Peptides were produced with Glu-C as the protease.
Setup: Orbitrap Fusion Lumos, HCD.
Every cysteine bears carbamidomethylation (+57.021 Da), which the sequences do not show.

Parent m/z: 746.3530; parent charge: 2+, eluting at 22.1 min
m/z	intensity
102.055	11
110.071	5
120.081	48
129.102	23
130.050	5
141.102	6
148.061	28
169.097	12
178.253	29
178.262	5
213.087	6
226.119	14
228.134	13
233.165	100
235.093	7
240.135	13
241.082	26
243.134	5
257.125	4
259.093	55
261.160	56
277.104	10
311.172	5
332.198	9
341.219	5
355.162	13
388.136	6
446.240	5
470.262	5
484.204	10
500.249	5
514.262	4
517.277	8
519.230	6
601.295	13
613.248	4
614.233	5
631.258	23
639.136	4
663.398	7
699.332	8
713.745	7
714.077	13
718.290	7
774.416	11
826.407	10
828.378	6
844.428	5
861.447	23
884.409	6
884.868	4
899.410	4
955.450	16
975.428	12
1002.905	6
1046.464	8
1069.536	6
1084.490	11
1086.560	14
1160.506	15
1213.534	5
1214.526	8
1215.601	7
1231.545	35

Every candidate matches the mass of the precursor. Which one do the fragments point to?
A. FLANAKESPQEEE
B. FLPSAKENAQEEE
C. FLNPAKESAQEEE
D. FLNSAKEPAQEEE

Option A. Matched b and y fragment ions: 16 for A, 6 for B, 6 for C and 6 for D.

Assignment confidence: almost certain
Fragment annotation:
148.061	y1
277.104	y2
631.258	y5
718.290	y6
975.428	y8
1046.464	y9
1160.506	y10
1231.545	y11
261.160	b2
332.198	b3
446.240	b4
517.277	b5
774.416	b7
861.447	b8
1086.560	b10
1215.601	b11
130.050	y1-H2O
259.093	y2-H2O
388.136	y3-H2O
613.248	y5-H2O
614.233	y5-NH3
1213.534	y11-H2O
1214.526	y11-NH3
500.249	b5-NH3
844.428	b8-NH3
1069.536	b10-NH3
233.165	a2
226.119	int. PQ
257.125	int. ANA
355.162	int. PQE
484.204	int. PQEE
102.055	E immonium
120.081	F immonium